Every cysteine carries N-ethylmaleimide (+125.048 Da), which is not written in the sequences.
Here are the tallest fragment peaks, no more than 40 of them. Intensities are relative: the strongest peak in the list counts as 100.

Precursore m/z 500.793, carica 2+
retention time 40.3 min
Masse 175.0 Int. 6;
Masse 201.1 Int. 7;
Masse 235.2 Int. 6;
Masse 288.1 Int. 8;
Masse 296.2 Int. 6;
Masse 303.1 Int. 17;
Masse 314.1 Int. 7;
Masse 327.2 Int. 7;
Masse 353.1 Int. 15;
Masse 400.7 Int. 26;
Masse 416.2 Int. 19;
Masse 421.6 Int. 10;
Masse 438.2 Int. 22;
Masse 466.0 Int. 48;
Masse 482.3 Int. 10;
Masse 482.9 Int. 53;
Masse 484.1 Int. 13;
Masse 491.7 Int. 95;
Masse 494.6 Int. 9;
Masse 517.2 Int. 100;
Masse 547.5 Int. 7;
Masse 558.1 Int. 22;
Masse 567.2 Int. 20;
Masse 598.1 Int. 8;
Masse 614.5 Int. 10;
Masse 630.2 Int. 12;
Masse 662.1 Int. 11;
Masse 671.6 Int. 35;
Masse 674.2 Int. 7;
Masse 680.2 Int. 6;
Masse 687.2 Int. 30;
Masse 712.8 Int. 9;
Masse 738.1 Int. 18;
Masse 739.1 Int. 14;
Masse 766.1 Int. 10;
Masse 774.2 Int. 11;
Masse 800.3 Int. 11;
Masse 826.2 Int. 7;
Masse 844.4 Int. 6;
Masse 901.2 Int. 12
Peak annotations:
* 175.0 = y1
* 303.1 = y2
* 416.2 = y3
* 517.2 = y4
* 630.2 = y5
* 687.2 = y6
* 800.3 = y7
* 400.7 = y7(2+)
* 201.1 = b2
* 314.1 = b3
* 484.1 = b5
* 296.2 = b3-H2O
* 353.1 = b4-H2O
* 466.0 = b5-H2O
* 567.2 = b6-H2O
* 680.2 = b7-H2O
* 491.7 = p-H2O(2+)
Match: EALGLTLQR
Reliability: near certain
Lower-ranked matches: -
PTMs: none | Share of listed intensity explained: 58% | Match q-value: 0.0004 | Precursor neutral mass: 999.571 Da

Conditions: Digestion of the proteins employed trypsin. Mass spectrometer: Orbitrap Fusion Lumos. Fragmentation method: CID. MS2 resolution: low (0.5 m/z tolerance).